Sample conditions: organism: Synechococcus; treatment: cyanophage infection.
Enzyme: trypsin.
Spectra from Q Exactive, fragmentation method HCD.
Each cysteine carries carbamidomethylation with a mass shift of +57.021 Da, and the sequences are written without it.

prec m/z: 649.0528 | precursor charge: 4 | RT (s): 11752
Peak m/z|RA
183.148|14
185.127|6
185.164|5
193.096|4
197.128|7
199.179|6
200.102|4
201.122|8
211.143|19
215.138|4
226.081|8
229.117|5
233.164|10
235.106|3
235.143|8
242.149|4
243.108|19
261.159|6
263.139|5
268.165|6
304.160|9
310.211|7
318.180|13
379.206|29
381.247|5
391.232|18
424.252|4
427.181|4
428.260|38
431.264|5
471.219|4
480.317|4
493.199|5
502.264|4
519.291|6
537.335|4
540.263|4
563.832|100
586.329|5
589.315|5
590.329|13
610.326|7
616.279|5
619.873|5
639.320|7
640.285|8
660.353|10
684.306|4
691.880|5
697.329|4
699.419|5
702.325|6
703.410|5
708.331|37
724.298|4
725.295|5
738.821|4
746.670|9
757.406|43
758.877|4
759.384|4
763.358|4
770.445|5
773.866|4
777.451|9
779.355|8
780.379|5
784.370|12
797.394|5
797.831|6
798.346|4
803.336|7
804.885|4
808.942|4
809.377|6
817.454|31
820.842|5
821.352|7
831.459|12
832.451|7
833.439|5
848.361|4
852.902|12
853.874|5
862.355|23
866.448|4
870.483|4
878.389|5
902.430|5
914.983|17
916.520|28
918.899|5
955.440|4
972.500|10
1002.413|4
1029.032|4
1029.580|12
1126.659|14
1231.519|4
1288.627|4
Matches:
1) NQIDPGDGEDRDLFELPAEELAK, carrying a sodium ion in place of a proton (+21.982 Da) at an undetermined site: 40%
Observed mass: 2592.182 Da
Peak labels:
- y7, 757.406
- y19+++, 708.331
- y7++, 379.206
- b15++, 862.355
- b2, 243.108
- y21+++, 784.370
- y6, 660.353
- y20+++, 746.670
- b2-NH3, 226.081
- y2-NH3, 201.122
- b14++, 797.831
- y5, 589.315
- b16++, 918.899
- int(PAEEL), 540.263
- b4, 471.219
- int(PAEE), 427.181
- y8, 870.483
- b13++, 724.298